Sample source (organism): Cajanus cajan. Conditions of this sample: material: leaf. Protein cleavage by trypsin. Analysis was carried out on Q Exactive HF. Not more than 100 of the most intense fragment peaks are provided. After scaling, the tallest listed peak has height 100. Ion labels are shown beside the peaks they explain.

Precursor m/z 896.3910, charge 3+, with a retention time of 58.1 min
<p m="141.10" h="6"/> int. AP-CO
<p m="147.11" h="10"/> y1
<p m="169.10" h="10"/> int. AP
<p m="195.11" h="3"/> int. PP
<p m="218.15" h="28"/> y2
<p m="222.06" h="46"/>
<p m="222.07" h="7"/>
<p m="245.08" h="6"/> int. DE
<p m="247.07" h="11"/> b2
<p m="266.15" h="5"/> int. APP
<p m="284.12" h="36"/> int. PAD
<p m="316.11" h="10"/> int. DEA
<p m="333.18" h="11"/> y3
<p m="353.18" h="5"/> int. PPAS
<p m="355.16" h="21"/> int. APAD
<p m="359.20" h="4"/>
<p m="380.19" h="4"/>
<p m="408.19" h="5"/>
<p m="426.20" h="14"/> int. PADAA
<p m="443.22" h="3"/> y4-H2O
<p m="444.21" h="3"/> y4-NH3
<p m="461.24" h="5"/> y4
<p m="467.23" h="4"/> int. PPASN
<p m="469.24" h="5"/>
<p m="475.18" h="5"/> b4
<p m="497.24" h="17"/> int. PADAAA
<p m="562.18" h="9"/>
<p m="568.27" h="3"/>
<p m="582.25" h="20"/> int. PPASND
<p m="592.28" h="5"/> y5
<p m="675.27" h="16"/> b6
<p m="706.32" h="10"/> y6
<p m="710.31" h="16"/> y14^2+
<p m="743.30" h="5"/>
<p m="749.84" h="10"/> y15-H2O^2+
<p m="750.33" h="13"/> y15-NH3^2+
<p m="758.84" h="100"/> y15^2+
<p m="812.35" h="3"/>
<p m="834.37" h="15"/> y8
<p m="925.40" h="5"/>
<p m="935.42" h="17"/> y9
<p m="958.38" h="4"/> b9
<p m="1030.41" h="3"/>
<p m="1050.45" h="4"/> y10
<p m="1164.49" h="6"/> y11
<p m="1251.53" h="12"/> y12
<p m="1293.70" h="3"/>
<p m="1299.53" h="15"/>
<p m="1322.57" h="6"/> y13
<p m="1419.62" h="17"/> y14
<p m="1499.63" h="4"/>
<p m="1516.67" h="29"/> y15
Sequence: MDIDEAPADAAAPPASNDTGANMQDAK (confidence 0.99)
Modifications: none | Molecular formula: C108H171N31O45S2 | Calculated mass: 2686.1487 Da | Precursor mass error: +0.9 ppm | Bond coverage: 18 of 26 | From protein: 97 kDa heat shock protein (KK1_000392, A0A151SHH7) | Position in protein: 520-546 | Organism: Cajanus cajan | Precursor neutral mass: 2686.151 Da | Residues whose order the peaks leave open: M1-D2, I3-D4, E5-A6, P7-D9, G20-A21